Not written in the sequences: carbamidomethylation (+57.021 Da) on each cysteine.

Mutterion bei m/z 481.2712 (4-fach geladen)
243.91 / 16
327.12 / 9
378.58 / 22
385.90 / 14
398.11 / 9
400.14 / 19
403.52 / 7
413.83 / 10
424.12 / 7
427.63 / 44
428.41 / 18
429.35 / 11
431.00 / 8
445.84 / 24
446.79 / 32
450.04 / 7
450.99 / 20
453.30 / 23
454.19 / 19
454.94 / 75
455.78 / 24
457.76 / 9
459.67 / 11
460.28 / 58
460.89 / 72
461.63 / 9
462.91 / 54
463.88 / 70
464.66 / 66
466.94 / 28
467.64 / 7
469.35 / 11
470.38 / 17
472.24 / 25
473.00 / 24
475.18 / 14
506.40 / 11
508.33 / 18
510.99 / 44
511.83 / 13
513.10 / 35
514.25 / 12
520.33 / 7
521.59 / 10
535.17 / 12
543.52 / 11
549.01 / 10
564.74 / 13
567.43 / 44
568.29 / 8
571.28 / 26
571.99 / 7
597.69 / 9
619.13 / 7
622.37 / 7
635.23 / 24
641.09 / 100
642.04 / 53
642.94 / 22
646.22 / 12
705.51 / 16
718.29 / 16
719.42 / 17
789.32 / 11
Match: not identified

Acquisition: Protease: trypsin. Acquired with CID fragmentation. Expect fragment mass errors of up to 0.5 m/z.